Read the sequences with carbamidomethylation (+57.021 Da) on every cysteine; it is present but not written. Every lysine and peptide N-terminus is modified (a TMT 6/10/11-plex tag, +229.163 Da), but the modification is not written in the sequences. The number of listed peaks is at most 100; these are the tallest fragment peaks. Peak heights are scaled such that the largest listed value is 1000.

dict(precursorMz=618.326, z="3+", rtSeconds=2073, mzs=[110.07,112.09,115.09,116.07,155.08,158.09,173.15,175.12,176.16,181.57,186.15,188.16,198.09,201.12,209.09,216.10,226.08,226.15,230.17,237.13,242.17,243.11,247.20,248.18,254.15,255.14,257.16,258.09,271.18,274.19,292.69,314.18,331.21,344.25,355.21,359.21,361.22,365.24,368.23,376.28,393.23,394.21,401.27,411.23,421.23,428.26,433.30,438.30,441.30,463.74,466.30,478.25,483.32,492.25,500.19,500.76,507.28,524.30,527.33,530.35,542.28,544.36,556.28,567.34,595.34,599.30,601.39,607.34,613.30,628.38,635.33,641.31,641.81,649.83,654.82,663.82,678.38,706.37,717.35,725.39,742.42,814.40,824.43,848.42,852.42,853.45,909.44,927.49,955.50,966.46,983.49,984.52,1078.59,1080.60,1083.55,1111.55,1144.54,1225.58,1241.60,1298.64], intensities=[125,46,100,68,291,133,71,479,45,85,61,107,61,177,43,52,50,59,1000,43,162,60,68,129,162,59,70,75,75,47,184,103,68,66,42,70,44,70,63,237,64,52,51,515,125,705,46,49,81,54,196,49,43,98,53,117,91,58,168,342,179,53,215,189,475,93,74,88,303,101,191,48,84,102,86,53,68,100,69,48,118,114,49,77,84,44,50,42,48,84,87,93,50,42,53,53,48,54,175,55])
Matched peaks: {"y1 +R": 175.12, "y2 +V": 274.19, "y3 +G": 331.21, "y4 +P": 428.26, "y5 +V": 527.33, "y6 +T": 628.38, "y7 +N": 742.42, "y9 +GQ": 927.49, "y10 +G": 984.52, "y11 +C": 1144.54, "y12 +P": 1241.60, "b2 +PR": 483.32, "b2²⁺": 242.17, "b4²⁺ +EP": 355.21, "b6²⁺ +CG": 463.74, "b7 +G": 983.49, "b7²⁺": 492.25, "b8 +Q": 1111.55, "b8²⁺": 556.28, "b9 +N": 1225.58, "b9²⁺": 613.30, "b10²⁺ +T": 663.82, "y1-NH3": 158.09, "y2-NH3": 257.16, "y3-NH3": 314.18, "y4-NH3": 411.23, "y7-NH3": 725.39, "y8-NH3": 853.45, "b2-NH3": 466.30, "b3-NH3": 595.34, "b5-NH3": 852.42, "b6-NH3": 909.44, "b7-NH3": 966.46, "b10-H2O²⁺": 654.82, "a7": 955.50, "a8": 1083.55, "internal PG": 155.08, "internal NT-H2O": 198.09, "internal TV": 201.12, "internal NT": 216.10, "internal QN": 243.11, "internal VPG": 254.15, "internal PC": 258.09, "internal PCGGQ": 500.19, "R-NH3 immonium": 112.09, "tag ion": 230.17}
Top hit: PREPCGGQNTVPGVR
Reliability: confident, 99%
Alternative assignments: n/a
Chemical formula: C74[13C]4H130N25[15N]O24S
Intensity explained: 60%
Cleavages seen: 13 of 14
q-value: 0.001
Species: Mus musculus
Observed mass: 1851.956 Da
Order not fixed by the main ion series: P1-R2

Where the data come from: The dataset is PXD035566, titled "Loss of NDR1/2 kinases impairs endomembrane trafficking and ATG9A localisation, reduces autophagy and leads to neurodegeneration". The sample was sourced from Mus musculus. Sample conditions: strain: C57BL/6J background; material: hippocampus; time: postnatal day 20; extract: total proteome (phospho-enrichment flow-through), high-pH reversed-phase fraction; tmt mix: 5 control and 5 Ndr1/2 double knockout hippocampi; fraction: high-pH fraction 4. Enzyme: trypsin. Fragment spectra were generated by HCD and measured on Orbitrap Eclipse.